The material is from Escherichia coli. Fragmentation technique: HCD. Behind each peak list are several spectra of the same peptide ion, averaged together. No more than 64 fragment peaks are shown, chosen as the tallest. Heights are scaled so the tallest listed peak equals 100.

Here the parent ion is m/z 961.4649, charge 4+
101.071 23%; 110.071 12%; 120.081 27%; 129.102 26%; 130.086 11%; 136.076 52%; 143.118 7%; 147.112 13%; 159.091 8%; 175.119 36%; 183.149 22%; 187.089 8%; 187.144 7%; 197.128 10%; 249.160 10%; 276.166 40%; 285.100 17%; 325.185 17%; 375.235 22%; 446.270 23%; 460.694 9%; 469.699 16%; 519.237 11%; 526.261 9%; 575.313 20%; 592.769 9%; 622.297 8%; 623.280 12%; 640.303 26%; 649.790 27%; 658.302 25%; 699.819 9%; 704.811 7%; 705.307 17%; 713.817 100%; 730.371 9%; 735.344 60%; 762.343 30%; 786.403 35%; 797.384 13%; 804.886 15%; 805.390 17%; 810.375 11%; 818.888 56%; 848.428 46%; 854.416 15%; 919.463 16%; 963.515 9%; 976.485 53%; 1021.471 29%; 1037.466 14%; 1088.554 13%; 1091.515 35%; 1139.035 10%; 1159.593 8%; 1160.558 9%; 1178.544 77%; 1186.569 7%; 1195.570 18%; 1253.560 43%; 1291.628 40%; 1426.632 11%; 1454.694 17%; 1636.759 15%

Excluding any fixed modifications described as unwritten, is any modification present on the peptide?
Yes, as follows: oxidation on M1 and carbamidomethylation on C28.

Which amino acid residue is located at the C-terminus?
R, that is, arginine.

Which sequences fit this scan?
M[+15.9949]HWQTHTVFNQPIPLNNSNLYLSDGALC[+57.0215]EAVTR, confident, 99%

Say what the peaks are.
101.07 -> imm. Q | 110.07 -> imm. H | 120.08 -> imm. F | 136.08 -> imm. Y | 159.09 -> imm. W | 175.12 -> y1 | 276.17 -> y2 | 285.10 -> b2 | 325.19 -> internal PLN | 375.24 -> y3 | 446.27 -> y4 | 460.69 -> b7-H2O^2 | 469.70 -> b7^2 | 519.24 -> b8^2 | 526.26 -> internal PLNNS | 575.31 -> y5 | 592.77 -> b9^2 | 640.30 -> internal PLNNSN | 649.79 -> b10^2 | 704.81 -> b11-H2O^2 | 705.31 -> b11-NH3^2 | 713.82 -> b11^2 | 735.34 -> y6 | 762.34 -> b12^2 | 810.38 -> b13-NH3^2 | 818.89 -> b13^2 | 848.43 -> y7 | 919.46 -> y8 | 976.49 -> y9 | 1037.47 -> b8 | 1091.52 -> y10 | 1178.54 -> y11 | 1186.57 -> b20-NH3^2 | 1291.63 -> y12 | 1426.63 -> b11 | 1454.69 -> y13 | 1636.76 -> b13

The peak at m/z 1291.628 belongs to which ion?
Peak m/z 1291.628 -> y12: the last 12 residues (LSDGALCEAVTR), charge 1+.

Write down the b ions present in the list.
b2, b7, b8, b9, b10, b11, b12 and b13.